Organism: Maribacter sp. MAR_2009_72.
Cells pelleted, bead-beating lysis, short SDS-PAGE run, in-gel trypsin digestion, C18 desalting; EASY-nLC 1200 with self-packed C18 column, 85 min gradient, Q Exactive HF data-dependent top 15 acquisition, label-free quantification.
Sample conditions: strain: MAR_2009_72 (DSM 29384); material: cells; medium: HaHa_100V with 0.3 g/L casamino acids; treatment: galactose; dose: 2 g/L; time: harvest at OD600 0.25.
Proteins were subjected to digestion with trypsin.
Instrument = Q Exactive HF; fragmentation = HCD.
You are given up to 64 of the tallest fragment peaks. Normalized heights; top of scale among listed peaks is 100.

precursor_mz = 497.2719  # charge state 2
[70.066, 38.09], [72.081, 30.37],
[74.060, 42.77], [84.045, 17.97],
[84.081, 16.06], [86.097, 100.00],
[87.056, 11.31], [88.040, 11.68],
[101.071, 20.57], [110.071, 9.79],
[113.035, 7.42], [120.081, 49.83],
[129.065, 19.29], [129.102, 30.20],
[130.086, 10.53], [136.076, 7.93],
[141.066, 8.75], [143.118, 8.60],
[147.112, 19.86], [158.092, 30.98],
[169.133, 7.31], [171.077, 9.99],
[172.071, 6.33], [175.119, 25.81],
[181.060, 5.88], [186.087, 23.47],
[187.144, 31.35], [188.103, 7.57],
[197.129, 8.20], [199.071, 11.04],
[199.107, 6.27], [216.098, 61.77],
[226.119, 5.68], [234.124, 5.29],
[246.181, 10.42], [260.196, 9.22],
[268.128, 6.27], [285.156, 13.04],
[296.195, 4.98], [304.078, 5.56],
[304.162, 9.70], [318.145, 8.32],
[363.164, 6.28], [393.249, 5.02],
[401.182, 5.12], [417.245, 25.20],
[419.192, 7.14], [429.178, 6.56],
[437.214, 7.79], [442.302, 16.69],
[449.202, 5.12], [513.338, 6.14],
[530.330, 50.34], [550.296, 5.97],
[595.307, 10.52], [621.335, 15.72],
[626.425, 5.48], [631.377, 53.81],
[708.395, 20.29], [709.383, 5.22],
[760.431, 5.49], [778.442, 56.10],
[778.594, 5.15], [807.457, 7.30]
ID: TNFTLLER
How sure: near certain, 99%
Could also be: n/a
Elemental formula: C44H72N12O14; Precursor error: +0.2 ppm; Measured neutral mass: 992.529 Da
Identified fragments: a1 at 74.06 | imm(E-18) at 84.05 | imm(L/I) at 86.10 | imm(N) at 87.06 | imm(F) at 120.08 | y1-17 at 158.09 | y1 at 175.12 | a2 at 188.10 | b2-17 at 199.07 | b2 at 216.10 | y2 at 304.16 | b3 at 363.16 | y3 at 417.25 | y4 at 530.33 | y5 at 631.38 | y6-18 at 760.43 | y6 at 778.44
Further peaks fit a co-eluting peptide: VAHEIALQLAPVVK, 3+, precursor 496.64. Ions: y1 at 147.11 | y2 at 246.18 | b4 at 437.21 | y4 at 442.30 | y5 at 513.34 | b5 at 550.30 | b6 at 621.34 | y6 at 626.43